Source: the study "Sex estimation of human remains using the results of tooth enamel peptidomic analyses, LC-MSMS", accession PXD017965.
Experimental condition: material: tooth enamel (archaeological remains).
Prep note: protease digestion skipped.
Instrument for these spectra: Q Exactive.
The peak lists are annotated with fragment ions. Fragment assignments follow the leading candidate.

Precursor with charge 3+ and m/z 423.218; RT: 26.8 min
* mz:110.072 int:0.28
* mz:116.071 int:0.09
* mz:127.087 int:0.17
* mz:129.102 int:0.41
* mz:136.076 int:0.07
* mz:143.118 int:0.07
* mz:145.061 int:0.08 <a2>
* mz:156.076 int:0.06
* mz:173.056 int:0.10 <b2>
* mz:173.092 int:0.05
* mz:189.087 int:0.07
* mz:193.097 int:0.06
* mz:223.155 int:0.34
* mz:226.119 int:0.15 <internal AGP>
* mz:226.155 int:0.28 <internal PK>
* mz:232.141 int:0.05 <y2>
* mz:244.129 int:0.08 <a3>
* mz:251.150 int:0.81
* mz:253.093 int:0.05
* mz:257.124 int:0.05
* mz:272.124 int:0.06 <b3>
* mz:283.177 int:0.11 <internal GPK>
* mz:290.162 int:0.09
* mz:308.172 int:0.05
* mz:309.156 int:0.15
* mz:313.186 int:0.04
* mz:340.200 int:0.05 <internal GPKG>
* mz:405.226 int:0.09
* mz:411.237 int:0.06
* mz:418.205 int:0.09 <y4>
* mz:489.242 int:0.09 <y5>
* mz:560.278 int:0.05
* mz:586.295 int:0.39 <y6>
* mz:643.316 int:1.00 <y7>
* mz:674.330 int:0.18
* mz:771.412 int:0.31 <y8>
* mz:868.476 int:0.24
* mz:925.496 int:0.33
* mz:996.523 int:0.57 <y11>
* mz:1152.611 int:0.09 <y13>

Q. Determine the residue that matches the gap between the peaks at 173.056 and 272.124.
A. A difference of 99.068 is observed; it matches valine (V), residue mass 99.068.

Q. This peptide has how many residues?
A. It contains 14 residues.

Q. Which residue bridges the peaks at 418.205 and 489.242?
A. A gap of 71.037 fits alanine (A), residue mass 71.037.

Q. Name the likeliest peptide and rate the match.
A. DGVAGPKGPAGERG (99%)

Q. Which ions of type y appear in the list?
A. y2, y4, y5, y6, y7, y8, y11 and y13.